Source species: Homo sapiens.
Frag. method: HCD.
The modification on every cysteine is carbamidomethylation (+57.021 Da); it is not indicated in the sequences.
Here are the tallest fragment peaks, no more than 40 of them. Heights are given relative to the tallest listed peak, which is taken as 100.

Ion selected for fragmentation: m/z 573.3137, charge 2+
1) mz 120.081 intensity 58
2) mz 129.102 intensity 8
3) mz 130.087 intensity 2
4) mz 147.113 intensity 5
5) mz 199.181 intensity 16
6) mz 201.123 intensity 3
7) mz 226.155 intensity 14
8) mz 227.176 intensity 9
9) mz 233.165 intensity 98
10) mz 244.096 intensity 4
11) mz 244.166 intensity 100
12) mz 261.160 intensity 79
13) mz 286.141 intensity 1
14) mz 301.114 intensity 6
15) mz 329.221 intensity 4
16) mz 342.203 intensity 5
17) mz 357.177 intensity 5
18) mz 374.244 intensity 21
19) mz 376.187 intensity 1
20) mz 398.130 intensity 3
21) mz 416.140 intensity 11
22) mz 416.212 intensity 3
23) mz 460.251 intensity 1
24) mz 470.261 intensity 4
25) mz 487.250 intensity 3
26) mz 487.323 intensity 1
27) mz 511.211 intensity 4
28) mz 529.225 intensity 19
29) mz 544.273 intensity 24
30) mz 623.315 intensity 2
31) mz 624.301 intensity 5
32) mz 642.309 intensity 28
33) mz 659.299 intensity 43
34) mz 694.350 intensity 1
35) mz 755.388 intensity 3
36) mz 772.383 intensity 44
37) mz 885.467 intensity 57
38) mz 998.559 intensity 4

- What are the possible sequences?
  #1 FLLLDGAGDPK (99%)

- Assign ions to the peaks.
  120.08 is imm(F), 129.10 is y1-H2O, 130.09 is y1-NH3, 147.11 is y1, 199.18 is int(LL-CO), 226.16 is y2-H2O, 227.18 is int(LL), 233.17 is a2, 244.17 is y2, 261.16 is b2, 286.14 is int(LDG), 301.11 is int(DGAG), 342.20 is int(LLD), 357.18 is int(LDGA), 374.24 is b3, 416.21 is y4, 487.25 is y5, 487.32 is b4, 544.27 is y6, 659.30 is y7, 772.38 is y8, 885.47 is y9, 998.56 is y10

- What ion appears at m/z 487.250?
  The ion y5 gives the peak at m/z 487.250; it corresponds to the last 5 residues (AGDPK), charge 1+.

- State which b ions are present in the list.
  b2, b3 and b4.

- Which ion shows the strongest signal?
  Assignment for m/z 244.166: y2, i.e. the last 2 residues (PK), charge 1+.